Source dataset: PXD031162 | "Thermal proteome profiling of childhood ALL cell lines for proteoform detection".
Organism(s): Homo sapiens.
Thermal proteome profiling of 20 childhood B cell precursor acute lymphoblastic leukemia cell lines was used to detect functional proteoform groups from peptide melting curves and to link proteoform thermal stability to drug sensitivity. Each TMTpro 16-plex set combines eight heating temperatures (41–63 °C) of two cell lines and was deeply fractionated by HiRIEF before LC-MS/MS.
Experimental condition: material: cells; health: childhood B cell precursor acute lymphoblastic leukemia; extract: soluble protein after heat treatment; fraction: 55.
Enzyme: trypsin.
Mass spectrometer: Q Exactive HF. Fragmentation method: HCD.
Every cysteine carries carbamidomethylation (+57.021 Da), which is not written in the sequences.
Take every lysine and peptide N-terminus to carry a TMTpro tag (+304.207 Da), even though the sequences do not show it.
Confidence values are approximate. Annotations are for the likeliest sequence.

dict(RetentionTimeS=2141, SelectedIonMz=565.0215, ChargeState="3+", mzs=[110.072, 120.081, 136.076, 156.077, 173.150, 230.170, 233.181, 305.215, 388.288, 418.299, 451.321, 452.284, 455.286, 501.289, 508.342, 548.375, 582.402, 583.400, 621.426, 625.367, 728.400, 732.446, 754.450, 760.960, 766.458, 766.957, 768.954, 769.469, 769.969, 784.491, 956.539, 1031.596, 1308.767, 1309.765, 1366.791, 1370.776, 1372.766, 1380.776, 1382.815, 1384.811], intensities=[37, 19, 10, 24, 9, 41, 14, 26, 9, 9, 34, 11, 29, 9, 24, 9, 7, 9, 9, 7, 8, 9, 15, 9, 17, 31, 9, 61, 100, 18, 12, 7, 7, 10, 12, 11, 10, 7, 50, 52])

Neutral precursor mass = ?
1692.043 Da, i.e. (m/z − 1.00728) × 3.

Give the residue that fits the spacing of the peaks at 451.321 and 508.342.
The gap equals 57.021 and corresponds to glycine (G), which has a residue mass of 57.021.

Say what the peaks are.
451.321 y1, 508.342 y2, 621.426 y3, 784.491 y4, 956.539 y6, 455.286 b3(2+), 136.076 imm(Y), 305.215 whole tag

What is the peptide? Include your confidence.
KGDYLGK
Confidence in the match: secure
Alternatives: none

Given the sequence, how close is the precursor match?
The m/z calculates to 565.0203, so the error is +2.1 ppm.

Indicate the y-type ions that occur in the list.
y1, y2, y3, y4 and y6.